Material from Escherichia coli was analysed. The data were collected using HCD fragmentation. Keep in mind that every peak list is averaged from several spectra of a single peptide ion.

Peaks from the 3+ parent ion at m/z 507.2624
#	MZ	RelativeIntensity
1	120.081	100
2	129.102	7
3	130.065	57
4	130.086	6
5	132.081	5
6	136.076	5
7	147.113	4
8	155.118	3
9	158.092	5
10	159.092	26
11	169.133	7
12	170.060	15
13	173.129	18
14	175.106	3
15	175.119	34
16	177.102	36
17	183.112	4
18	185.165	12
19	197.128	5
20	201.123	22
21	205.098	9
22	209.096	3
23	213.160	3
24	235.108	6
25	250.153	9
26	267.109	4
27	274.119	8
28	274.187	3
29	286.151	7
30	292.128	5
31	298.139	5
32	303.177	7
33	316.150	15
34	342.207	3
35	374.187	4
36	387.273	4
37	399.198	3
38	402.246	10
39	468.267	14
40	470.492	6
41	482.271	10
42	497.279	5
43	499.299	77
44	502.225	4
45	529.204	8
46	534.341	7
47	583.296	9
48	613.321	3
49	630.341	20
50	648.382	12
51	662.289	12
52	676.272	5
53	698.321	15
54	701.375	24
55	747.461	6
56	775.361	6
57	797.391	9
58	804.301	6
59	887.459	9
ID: GFSIDLWAMPVQR
Estimated probability: 0.99
Also possible: -
Monoisotopic mass: 1518.7653 Da
Matched intensity: 65%
Backbone bonds with an ion: 9 of 12
Protein's organism: Escherichia coli
Assignments:
- y1, 175.12
- y2, 303.18
- y3, 402.25
- y4, 499.30
- y4(2+), 250.15
- y5, 630.34
- y6, 701.38
- y7, 887.46
- b2, 205.10
- b3, 292.13
- y1-17, 158.09
- y2-17, 286.15
- y4-17, 482.27
- y5-17, 613.32
- b3-18, 274.12
- b5-18, 502.23
- a2, 177.10
- internal PV-28, 169.13
- internal SI-28, 173.13
- internal SI-18, 183.11
- internal PV, 197.13
- internal SI, 201.12
- internal FS, 235.11
- internal SID-18, 298.14
- internal SID, 316.15
- internal IDL, 342.21
- immonium F, 120.08
- immonium W, 159.09